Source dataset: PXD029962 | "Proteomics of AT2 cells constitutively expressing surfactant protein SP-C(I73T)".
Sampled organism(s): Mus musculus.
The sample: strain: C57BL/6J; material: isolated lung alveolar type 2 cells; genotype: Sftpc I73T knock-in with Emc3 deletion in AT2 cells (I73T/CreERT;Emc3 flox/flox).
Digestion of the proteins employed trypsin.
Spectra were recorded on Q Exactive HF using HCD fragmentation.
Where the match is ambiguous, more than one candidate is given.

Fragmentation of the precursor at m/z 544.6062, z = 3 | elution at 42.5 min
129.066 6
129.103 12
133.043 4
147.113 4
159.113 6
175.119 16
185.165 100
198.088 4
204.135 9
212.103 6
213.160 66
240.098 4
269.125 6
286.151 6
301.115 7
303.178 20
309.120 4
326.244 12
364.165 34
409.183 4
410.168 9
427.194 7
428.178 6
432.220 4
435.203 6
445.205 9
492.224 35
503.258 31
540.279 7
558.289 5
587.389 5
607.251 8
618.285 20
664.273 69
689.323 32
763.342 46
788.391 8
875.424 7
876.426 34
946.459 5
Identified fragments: 175.119 is y1 +R, 303.178 is y2 +Q, 432.220 is y3 +E, 503.258 is y4 +A, 618.285 is y5 +D, 689.323 is y6 +A, 788.391 is y7 +V, 875.424 is y8 +S, 946.459 is y9 +A, 445.205 is b4, 558.289 is b5 +L, 286.151 is y2-NH3, 198.088 is b2-H2O, 427.194 is b4-H2O, 428.178 is b4-NH3, 540.279 is b5-H2O
Likeliest peptide: QSQTLQASVADAEQR - 0.99
PTMs: none | Elemental formula: C65H110N22O27 | Mass error: +3.5 ppm | Protein match: Keratin, type II cytoskeletal 4 (Krt4, P07744) | Observed mass: 1630.797 Da | Order not shown by the fragments: Q1-T4